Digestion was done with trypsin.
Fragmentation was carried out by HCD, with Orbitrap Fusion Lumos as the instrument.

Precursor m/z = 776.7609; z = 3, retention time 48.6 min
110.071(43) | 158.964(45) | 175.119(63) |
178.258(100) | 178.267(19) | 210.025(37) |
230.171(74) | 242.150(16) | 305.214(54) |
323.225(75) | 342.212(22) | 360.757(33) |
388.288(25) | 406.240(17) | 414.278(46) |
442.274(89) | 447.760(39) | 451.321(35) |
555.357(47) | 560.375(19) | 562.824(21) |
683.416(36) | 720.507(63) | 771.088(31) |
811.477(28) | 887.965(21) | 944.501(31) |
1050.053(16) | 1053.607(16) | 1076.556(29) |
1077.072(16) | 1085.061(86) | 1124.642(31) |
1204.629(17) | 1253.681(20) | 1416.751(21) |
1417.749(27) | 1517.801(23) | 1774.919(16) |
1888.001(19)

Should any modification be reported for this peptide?
Yes, a TMTpro tag on the N-terminus and a TMTpro tag on K12.

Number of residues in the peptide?
14 amino acid residues.

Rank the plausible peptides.
(+304.21)-HLQQTYEASMDK(+304.21)LR (0.99)

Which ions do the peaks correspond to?
H immonium: 110.071
y1: 175.119
LQ internal: 242.150
cleaved tag: 305.214
b3 2+: 342.212
y3 2+: 360.757
b4 2+: 406.240
a1: 414.278
b1: 442.274
b5-H2O 2+: 447.760
b2: 555.357
y7 2+: 562.824
b3: 683.416
y3: 720.507
parent-NH3 3+: 771.088
b4: 811.477
y6: 1053.607
y7: 1124.642
b7: 1204.629
y8: 1253.681
y9: 1416.751
y9 isotope: 1417.749
y10: 1517.801

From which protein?
Myocardial zonula adherens protein (Myzap, Q3UIJ9), residues 194 to 207.

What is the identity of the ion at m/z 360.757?
For m/z 360.757, the assignment is y3 2+: the last 3 residues (KLR), charge 2+.